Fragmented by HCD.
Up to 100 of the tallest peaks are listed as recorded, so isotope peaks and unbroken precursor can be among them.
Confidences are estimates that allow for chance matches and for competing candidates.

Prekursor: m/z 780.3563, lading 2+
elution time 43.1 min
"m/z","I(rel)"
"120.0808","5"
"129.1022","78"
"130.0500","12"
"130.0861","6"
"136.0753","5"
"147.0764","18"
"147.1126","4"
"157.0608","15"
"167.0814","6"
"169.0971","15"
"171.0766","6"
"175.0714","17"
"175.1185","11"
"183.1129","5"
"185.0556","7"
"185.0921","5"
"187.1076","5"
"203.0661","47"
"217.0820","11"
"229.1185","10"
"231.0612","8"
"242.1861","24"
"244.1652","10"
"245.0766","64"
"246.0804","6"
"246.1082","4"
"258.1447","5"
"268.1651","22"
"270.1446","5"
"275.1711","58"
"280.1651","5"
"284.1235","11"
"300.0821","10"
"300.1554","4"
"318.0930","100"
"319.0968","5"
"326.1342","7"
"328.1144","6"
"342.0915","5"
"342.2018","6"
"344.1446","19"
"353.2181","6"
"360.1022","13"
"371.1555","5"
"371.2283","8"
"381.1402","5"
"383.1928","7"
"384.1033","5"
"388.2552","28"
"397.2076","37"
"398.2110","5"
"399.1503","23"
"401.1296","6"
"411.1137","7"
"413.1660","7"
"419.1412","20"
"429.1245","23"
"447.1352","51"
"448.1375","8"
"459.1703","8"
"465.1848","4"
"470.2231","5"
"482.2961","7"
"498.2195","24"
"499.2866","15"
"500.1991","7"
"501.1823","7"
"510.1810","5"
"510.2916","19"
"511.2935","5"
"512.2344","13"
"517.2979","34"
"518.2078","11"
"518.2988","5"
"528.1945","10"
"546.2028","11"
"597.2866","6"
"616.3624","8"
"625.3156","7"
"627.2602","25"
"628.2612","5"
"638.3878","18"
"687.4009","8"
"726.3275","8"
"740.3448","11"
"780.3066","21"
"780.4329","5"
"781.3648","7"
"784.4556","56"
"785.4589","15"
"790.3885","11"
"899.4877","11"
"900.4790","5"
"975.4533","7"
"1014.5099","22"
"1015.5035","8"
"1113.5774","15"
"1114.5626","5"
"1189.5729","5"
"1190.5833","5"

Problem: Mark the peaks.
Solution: y1 +Q at 147.08, y2 +K at 275.17, y3 +L at 388.26, y4 +E at 517.30, y5 +V at 616.36, y6 +A at 687.40, y7 +P at 784.46, y8 +D at 899.49, y9 +D at 1014.51, y10 +V at 1113.58, b2 +SD at 203.07, b3 +D at 318.09, b4 +E at 447.14, b5 +V at 546.20, y1-NH3 at 130.05, y2-NH3 at 258.14, y3-NH3 at 371.23, y4-H2O at 499.29, b2-H2O at 185.06, b3-H2O at 300.08, b4-H2O at 429.12, b5-H2O at 528.19, a2 at 175.07, a4 at 419.14, a5 at 518.21, internal PA at 169.10, internal DE-CO at 217.08, internal EV at 229.12, internal DD at 231.06, internal LK at 242.19, internal DE at 245.08, internal PAV at 268.17, internal DPA at 284.12, internal AVE at 300.16, internal DEV-H2O at 326.13, internal DDP at 328.11, internal DDE-H2O at 342.09, internal VEL at 342.20, internal DEV at 344.14, internal DDE at 360.10, internal DPAV at 383.19, internal PAVE at 397.21, internal DDPA at 399.15, internal DDEV at 459.17, internal PAVEL at 510.29, internal PAVELK at 638.39, internal DE iso1 at 246.08, b3 iso1 at 319.10, internal PAVE iso1 at 398.21, b4 iso1 at 448.14, internal PAVEL iso1 at 511.29, y4 iso1 at 518.30, y7 iso1 at 785.46

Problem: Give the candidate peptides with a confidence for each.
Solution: SDDEVDDPAVELKQ [confident, 99%]

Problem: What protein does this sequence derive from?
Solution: Collagen alpha-3(VI) chain (COL6A3, P12111), residues 1348 to 1361.

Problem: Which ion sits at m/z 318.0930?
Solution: The ion observed at m/z 318.0930 is b3. It represents the first 3 residues (SDD), charge 1+.

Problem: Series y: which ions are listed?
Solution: y1, y2, y3, y4, y5, y6, y7, y8, y9 and y10.

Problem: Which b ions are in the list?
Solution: b2, b3, b4 and b5.